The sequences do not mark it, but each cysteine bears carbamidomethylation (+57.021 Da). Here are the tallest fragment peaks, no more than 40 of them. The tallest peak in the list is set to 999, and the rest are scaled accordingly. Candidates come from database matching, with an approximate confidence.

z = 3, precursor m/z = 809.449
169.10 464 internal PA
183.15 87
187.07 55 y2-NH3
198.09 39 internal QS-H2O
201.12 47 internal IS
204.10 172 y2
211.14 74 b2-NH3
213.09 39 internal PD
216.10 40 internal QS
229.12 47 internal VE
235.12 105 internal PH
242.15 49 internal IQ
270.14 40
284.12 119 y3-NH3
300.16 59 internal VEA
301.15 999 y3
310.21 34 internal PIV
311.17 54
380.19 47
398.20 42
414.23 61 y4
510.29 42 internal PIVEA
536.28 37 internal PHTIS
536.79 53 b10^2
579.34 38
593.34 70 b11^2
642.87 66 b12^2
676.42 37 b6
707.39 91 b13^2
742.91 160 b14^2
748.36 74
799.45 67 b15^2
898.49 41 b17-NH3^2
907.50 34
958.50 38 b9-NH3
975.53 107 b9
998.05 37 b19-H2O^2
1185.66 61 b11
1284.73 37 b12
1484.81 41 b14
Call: KVPHTISPDPIVEAIQSLSLPAN
Match confidence: high, 99%
Mods: none
Formula: C109H180N28O34
Calculated mass: 2425.3217 Da
Intensity explained: 89%
Bonds covered: 11 of 22
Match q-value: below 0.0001
Neutral mass: 2425.325 Da

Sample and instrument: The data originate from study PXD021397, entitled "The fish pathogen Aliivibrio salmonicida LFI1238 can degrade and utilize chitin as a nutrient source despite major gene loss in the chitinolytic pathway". The sample comes from Aliivibrio salmonicida LFI1238. Sample details: strain: LFI1238; medium: minimal medium with 1% beta-chitin as sole carbon source; time: mid-exponential phase. The protein sample was treated with trypsin for digestion. Setup: Q Exactive, HCD.